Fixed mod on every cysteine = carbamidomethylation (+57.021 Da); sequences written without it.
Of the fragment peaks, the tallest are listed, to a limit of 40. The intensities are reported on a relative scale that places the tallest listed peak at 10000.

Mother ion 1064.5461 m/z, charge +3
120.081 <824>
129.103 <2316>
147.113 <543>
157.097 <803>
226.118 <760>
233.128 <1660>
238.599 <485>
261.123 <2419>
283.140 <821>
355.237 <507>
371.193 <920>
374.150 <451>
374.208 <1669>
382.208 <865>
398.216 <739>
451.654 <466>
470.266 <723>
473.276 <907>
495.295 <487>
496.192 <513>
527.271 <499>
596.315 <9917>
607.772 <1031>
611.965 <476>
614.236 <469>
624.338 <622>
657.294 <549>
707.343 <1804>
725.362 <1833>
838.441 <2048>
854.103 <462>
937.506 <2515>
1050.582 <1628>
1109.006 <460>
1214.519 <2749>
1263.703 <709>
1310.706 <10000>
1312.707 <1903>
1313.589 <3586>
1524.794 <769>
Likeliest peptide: VGPQLEGGMACGGVVGVVDVPYLVLEPTHNK
ID confidence: secure
Mods: only the fixed ones | Chemical formula: C141H227N37O43S2 | Theoretical neutral mass: 3190.6155 Da | Precursor mass error: +0.3 ppm | Cleavages seen: 15 of 30 | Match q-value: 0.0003 | Source protein: ATPase MORC2 (MORC2, Q9Y6X9) | Measured neutral mass: 3190.616 Da | Residues whose order the peaks leave open: V1-G2, P3-Q4, G7-G13, V15-V18, D19-V20, P21-Y22, P27-T28, H29-N30
Peak identities:
120.081 <824> [none]
129.103 <2316> [a2]
147.113 <543> [y1]
157.097 <803> [b2]
226.118 <760> [int PQ]
233.128 <1660> [int PY-CO]
238.599 <485> [none]
261.123 <2419> [int PY]
283.140 <821> [int GPQ]
355.237 <507> [int VVGV]
371.193 <920> [int QLE]
374.150 <451> [int CGGV]
374.208 <1669> [int PYL]
382.208 <865> [b4]
398.216 <739> [y3]
451.654 <466> [none]
470.266 <723> [none]
473.276 <907> [int VPYL]
495.295 <487> [b5]
496.192 <513> [none]
527.271 <499> [none]
596.315 <9917> [y5]
607.772 <1031> [none]
611.965 <476> [none]
614.236 <469> [none]
624.338 <622> [b6]
657.294 <549> [none]
707.343 <1804> [y6-H2O]
725.362 <1833> [y6]
838.441 <2048> [y7]
854.103 <462> [none]
937.506 <2515> [y8]
1050.582 <1628> [y9]
1109.006 <460> [none]
1214.519 <2749> [b13]
1263.703 <709> [none]
1310.706 <10000> [y11]
1312.707 <1903> [none]
1313.589 <3586> [b14]
1524.794 <769> [y13]

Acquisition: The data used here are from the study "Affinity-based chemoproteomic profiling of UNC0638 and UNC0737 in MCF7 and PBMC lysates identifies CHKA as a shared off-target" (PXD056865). The sample was obtained from Homo sapiens. Affinity-based chemoproteomics was used to find protein targets of the G9a/GLP inhibitor UNC0638 and its inactive control UNC0737. A biotinylated UNC0638 analogue on streptavidin beads enriched binders from MCF7 or PBMC lysates pre-incubated with DMSO, UNC0638 or UNC0737 as competitors. Sample conditions: strain: MCF7; material: whole cell lysate; extract: affinity pull-down on immobilised UNC0965 (biotinylated UNC0638). Digestion: trypsin. The instrument in this experiment was Q Exactive. Processing: isotope clusters collapsed and converted to charge 1; other peaks left as measured.